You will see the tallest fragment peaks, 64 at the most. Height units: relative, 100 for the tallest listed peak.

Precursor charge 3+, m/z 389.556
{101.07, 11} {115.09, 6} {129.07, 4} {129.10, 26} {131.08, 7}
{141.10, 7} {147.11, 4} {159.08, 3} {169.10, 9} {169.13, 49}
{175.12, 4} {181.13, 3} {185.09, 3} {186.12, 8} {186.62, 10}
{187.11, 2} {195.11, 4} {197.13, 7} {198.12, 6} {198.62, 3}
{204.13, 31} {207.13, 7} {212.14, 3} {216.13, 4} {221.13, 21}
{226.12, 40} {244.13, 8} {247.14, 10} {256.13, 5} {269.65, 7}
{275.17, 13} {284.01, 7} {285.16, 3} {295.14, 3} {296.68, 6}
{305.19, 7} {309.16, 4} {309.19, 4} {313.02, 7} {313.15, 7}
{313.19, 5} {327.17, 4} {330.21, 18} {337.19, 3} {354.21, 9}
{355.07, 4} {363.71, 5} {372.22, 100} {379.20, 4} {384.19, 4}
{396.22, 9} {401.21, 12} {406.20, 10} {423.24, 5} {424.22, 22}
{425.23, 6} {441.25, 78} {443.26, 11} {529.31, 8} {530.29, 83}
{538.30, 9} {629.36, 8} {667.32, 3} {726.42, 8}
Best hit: KSPQPVSAPAGK
Confidence in the match: almost certain
Modified residues: none | Molecular formula: C51H87N15O16 | Explained intensity: 79% | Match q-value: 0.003 | Protein: Thiol:disulfide interchange protein (C7S16_3149, A0AAW9D4P2) | Position in protein: 36-47 | Protein's organism: Burkholderia thailandensis | Neutral mass: 1165.646 Da
Labelled peaks: 147.11 -> y1+; 204.13 -> y2+; 275.17 -> y3+; 372.22 -> y4+; 186.62 -> y4++; 443.26 -> y5+; 530.29 -> y6+; 629.36 -> y7+; 726.42 -> y8+; 363.71 -> y8++; 216.13 -> b2+; 313.19 -> b3+; 441.25 -> b4+; 221.13 -> b4++; 538.30 -> b5+; 269.65 -> b5++; 129.10 -> y1-H2O+; 186.12 -> y2-H2O+; 187.11 -> y2-NH3+; 354.21 -> y4-H2O+; 198.12 -> b2-H2O+; 423.24 -> b4-H2O+; 424.22 -> b4-NH3+; 129.07 -> int AG; 131.08 -> int SA-CO; 141.10 -> int AP-CO; 159.08 -> int SA; 169.10 -> int AP; 169.13 -> int PV-CO; 185.09 -> int SP; 197.13 -> int PV; 226.12 -> int PQ; 256.13 -> int SAP; 295.14 -> int SPQ-H2O; 313.15 -> int SPQ; 327.17 -> int SAPA; 101.07 -> immonium Q

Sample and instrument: Species in the dataset: Homo sapiens and Burkholderia thailandensis. Conditions of this sample: extract: total lysate (input); fraction: gel band 9. The protease here was trypsin. The measurements were made on Q Exactive.